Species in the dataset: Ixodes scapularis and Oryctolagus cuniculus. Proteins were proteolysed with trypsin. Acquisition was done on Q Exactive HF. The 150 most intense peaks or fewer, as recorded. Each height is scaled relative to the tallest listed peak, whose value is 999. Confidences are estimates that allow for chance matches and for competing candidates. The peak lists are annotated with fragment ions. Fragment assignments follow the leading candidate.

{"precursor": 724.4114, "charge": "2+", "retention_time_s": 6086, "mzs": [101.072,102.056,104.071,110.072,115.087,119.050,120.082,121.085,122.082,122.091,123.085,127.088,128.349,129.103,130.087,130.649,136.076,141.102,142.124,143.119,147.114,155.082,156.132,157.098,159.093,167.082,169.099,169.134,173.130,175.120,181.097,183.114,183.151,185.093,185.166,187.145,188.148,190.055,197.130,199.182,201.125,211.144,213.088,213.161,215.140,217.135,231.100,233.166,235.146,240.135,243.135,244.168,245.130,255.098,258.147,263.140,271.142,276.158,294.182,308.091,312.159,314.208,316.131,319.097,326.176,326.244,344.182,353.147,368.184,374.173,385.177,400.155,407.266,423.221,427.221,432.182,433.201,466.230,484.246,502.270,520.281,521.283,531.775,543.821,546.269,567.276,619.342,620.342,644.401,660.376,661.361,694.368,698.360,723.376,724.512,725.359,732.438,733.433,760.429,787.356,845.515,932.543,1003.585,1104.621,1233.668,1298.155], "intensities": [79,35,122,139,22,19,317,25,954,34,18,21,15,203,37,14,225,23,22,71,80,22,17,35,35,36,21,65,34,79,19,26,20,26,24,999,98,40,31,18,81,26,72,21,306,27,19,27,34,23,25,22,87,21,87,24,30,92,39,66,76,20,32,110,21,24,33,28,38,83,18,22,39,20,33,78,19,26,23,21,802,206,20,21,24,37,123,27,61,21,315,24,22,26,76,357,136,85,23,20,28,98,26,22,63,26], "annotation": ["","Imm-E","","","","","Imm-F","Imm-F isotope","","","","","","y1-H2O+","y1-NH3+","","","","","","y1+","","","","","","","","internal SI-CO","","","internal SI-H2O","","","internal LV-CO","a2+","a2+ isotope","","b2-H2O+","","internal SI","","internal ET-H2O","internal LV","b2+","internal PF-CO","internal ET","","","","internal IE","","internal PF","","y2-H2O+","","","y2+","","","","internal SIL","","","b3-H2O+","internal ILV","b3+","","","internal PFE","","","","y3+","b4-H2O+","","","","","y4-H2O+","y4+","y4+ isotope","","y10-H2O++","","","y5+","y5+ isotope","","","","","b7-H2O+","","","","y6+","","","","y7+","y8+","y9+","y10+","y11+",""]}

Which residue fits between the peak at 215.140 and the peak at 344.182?
The difference is 129.042, which corresponds to glutamate (E), residue mass 129.043.

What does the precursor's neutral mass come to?
A neutral mass of 1446.808 Da follows from (m/z − 1.00728) × 2.

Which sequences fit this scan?
TIETASILVPFEK [0.99]

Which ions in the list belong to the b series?
b2 and b3.

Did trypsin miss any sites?
No.

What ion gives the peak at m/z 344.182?
What appears at m/z 344.182 is b3+, namely the first 3 residues (TIE), charge 1+.

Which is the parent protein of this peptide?
Putative vitellogenin-1 (A0A4D5RGV6, Ixodes scapularis), residues 925 to 937 (other genes whose proteins hold it: 2).